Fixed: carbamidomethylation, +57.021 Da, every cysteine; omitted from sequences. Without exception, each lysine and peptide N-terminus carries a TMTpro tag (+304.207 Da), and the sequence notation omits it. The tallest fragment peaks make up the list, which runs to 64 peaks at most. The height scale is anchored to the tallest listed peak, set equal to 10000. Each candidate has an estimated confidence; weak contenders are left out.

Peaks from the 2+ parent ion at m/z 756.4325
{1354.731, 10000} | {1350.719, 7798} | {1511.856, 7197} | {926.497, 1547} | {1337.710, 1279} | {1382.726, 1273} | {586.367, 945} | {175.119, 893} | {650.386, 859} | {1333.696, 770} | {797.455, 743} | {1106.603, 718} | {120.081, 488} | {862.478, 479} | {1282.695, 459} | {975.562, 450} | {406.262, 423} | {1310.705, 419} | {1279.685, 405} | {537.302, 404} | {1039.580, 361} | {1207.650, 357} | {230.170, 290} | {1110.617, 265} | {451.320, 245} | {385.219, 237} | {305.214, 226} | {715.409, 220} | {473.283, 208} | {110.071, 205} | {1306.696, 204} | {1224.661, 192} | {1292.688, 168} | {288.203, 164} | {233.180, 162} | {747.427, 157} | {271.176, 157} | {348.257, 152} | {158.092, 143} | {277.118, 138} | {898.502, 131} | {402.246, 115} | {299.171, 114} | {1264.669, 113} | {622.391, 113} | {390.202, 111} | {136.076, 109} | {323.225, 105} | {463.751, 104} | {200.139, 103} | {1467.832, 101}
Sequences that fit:
#1 TMLFEIANLR, probability 99%
Modified residues: only the fixed ones | Calculated mass: 1510.8502 Da | Explained intensity: 42% | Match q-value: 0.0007 | Source protein: Vesicle amine transport 1-like (Vat1l, M0R3N4) | Organism: Rattus norvegicus | Stretches of unproven order: none
Fragment annotation: {"immonium F": 120.081, "y(1)-NH3": 158.092, "y(1)": 175.119, "y(2)-NH3": 271.176, "y(2)": 288.203, "int IAN": 299.171, "tag ion": 305.214, "y(3)-NH3": 385.219, "int LFE": 390.202, "y(3)": 402.246, "b(1)": 406.262, "y(4)": 473.283, "b(2)": 537.302, "y(5)": 586.367, "a(3)": 622.391, "b(3)": 650.386, "y(6)": 715.409, "p-H2O 2+": 747.427, "b(4)": 797.455, "y(7)": 862.478, "a(5)": 898.502, "b(5)": 926.497, "y(8)": 975.562, "b(6)": 1039.580, "y(9)": 1106.603, "b(7)": 1110.617, "b(8)": 1224.661, "p": 1511.856}

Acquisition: The sample analysed here came from Rattus norvegicus. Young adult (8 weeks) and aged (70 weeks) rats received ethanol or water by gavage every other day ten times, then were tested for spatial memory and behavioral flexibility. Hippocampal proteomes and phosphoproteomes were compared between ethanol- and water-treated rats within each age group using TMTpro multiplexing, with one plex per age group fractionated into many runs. Conditions of this sample: material: hippocampus; time: aged (70 weeks old at start); tmt mix: ethanol gavage and water gavage rats; fraction: 18. The digesting enzyme was trypsin. The instrument was Q Exactive HF.